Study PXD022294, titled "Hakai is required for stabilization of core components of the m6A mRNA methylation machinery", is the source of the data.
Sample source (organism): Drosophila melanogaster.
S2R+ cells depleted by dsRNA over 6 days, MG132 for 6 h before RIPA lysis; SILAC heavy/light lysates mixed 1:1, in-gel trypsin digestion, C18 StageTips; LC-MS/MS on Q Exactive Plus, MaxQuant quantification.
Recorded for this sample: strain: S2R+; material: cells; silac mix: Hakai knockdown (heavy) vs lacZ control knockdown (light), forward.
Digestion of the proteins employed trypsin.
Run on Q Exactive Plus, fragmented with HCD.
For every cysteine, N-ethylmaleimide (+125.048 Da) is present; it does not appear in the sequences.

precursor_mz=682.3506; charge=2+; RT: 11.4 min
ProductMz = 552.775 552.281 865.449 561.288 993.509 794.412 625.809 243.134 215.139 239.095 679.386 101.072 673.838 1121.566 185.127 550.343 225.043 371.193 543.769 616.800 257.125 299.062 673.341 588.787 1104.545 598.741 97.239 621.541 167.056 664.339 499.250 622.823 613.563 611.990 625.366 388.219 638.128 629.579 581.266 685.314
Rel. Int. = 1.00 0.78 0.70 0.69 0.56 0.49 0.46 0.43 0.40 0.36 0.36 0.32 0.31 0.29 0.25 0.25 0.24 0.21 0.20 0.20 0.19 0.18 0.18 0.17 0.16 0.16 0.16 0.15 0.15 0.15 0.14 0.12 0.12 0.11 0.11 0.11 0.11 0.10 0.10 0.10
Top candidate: LEQQADETQK[Label:13C(6)15N(2)]R[Label:13C(6)15N(4)] 99%
Modified residues: a heavy SILAC label on K10 and a heavy SILAC label on R11; Chemical formula: C42[13C]12H92N12[15N]6O22; Monoisotopic mass: 1362.6858 Da; Precursor error: +0.6 ppm; Share of listed intensity explained: 75%; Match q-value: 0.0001; Protein's organism: Drosophila melanogaster; Observed mass: 1362.687 Da
Annotation:
* 185.127 = y1
* 550.343 = y4
* 679.386 = y5
* 794.412 = y6
* 865.449 = y7
* 993.509 = y8
* 1121.566 = y9
* 561.288 = y9^2
* 625.809 = y10^2
* 243.134 = b2
* 371.193 = b3
* 499.250 = b4
* 685.314 = b6
* 1104.545 = y9-17
* 552.775 = y9-17^2
* 616.800 = y10-18^2
* 552.281 = b5-18
* 215.139 = a2
* 673.341 = prec-18^2
* 673.838 = prec-17^2
* 257.125 = QQ internal
* 101.072 = immonium Q